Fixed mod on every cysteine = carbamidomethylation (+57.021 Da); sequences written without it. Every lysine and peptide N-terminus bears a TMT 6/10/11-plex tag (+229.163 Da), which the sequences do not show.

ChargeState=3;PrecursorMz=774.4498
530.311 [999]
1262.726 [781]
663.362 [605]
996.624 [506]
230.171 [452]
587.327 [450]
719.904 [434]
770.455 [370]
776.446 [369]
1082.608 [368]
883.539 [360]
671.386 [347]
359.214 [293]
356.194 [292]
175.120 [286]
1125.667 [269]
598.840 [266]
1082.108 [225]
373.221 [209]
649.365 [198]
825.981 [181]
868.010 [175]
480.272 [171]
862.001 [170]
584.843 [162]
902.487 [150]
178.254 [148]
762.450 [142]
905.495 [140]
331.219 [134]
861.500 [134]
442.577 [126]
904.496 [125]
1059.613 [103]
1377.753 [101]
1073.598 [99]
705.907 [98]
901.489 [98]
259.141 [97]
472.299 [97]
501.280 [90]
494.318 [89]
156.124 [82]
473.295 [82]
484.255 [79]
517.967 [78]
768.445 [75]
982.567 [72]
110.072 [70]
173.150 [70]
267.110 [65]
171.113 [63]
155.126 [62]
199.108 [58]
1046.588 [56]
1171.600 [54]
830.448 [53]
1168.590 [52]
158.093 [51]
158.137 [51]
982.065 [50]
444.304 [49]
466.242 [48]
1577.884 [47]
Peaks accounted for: 175.12 y1 +R | 373.22 y3 +PT | 501.28 y4 +Q | 671.39 y6 +AV | 770.46 y7 +V | 883.54 y8 +L | 996.62 y9 +L | 1125.67 y10 +E | 1262.73 y11 +H | 1377.75 y12 +D | 868.01 y13 2+ +K | 982.07 y15 2+ +ID | 359.21 b1 +E | 472.30 b2 +I | 587.33 b3 +D | 1059.61 b5 +KD | 530.31 b5 2+ | 598.84 b6 2+ +H | 663.36 b7 2+ +E | 719.90 b8 2+ +L | 776.45 b9 2+ +L | 825.98 b10 2+ +V | 861.50 b11 2+ +A | 158.09 y1-NH3 | 259.14 y2-NH3 | 356.19 y3-NH3 | 484.26 y4-NH3 | 331.22 a1 | 444.30 a2 | 768.45 precursor-H2O 3+ | 171.11 VA internal | 199.11 PT internal | 267.11 HE internal | 473.30 DK internal | 110.07 imm. H | 230.17 tag ion | 862.00 b11 2+ 13C | 982.57 y15 2+ 13C
Shortlist:
1) EIDKDHELLVAVQPTR - 0.99
PTMs: only the fixed ones
Precursor error: +5.1 ppm
Intensity explained: 76%
Bond coverage: 14 of 15
Source protein: ABC transporter related (Dhaf_2258, B8FSS8)
Residues: 418-433
Neutral mass: 2320.328 Da
Order not fixed by the main ion series: P14-T15

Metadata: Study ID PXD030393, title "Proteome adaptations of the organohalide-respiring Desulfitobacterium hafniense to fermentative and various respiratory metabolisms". The material is from Desulfitobacterium hafniense DCB-2. Cleaved with trypsin. Acquisition details: instrument Orbitrap Fusion Lumos, fragmentation HCD.